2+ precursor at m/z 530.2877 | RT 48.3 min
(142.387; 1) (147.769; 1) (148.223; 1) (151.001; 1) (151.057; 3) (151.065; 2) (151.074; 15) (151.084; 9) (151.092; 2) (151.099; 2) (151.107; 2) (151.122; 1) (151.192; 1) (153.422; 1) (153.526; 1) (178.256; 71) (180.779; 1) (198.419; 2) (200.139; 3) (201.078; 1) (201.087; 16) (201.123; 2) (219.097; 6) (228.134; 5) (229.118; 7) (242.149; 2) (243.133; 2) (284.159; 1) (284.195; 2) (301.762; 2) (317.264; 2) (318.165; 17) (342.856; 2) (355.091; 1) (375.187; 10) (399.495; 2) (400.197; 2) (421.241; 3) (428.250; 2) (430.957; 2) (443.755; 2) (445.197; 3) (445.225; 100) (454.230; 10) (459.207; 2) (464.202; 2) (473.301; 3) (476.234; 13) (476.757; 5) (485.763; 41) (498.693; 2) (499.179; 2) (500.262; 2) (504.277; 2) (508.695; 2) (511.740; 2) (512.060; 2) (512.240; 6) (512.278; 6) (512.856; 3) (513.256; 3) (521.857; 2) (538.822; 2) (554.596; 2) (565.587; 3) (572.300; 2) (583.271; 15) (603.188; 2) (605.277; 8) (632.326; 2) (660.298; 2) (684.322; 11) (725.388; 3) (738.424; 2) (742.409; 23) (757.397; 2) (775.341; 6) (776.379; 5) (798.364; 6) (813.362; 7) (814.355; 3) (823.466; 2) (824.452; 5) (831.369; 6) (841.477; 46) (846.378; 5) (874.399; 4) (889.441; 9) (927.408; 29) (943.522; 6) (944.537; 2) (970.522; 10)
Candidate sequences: {"AVIGSNTVVEA": "firm"}
Chemical formula: C45H78N12O17; Calculated mass: 1058.5608 Da; Precursor mass error: +0.1 ppm; Intensity explained: 21%; Bond coverage: 5 of 10; Precursor neutral mass: 1058.561 Da; Residues whose order the peaks leave open: A1-I3, G4-S5, N6-V8
Fragment matches: {"y2-H2O": 201.087, "y2": 219.097, "b3": 284.195, "y3": 318.165, "b5": 428.250, "y6": 632.326, "b8-NH3": 725.388, "b8": 742.409, "y8": 776.379, "b9-H2O": 823.466, "b9-NH3": 824.452, "b9": 841.477, "b10": 970.522}
Probable second peptide in the scan: NLPEETNEL (2+), giving b2 228.134, y3 375.187, b4 454.230, y4 476.234, b5 583.271, y5 605.277, b6 684.322, b7 798.364, y7 831.369, b8 927.408

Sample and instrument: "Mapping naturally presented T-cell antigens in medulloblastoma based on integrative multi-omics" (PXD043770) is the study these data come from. Species: Homo sapiens. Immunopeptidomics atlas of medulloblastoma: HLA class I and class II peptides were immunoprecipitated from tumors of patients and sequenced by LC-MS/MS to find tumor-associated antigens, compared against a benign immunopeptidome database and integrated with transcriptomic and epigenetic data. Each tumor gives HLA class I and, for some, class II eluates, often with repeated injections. Experimental condition: material: brain tumor tissue; clinical group: medulloblastoma; extract: HLA class I immunoprecipitation (W6/32). A protease was not used on the sample before the peptides were measured. MS instrument: Orbitrap Fusion Lumos | fragmentation: CID.